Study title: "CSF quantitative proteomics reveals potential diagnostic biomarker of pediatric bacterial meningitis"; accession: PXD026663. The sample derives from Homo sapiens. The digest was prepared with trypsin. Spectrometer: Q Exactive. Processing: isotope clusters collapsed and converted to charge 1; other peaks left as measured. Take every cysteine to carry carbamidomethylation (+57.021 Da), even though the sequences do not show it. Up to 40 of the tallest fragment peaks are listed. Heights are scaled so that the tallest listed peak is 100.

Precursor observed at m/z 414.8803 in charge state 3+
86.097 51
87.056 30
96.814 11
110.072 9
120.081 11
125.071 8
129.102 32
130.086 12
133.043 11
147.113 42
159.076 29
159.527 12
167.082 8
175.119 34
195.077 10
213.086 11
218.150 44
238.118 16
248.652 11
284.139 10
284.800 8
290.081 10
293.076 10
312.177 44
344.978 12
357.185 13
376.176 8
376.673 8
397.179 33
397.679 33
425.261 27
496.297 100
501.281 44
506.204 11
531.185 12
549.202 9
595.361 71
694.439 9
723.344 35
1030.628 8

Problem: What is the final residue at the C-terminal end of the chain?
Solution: Arginine [R].

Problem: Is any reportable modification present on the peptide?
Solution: No modifications to list.

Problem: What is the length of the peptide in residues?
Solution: Residues: 11.

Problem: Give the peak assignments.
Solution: 175.119 y1 +R, 312.177 y2 +H, 425.261 y3 +L, 496.297 y4 +A, 248.652 y4++, 595.361 y5 +V, 694.439 y6 +V, 159.076 b2 +TG, 549.202 b5 +TCE, 531.185 b5-H2O, 290.081 int. CE, 86.097 Imm-L/I, 110.072 Imm-H, 133.043 Imm-C(cam)

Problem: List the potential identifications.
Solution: TGTCEVVALHR, 99%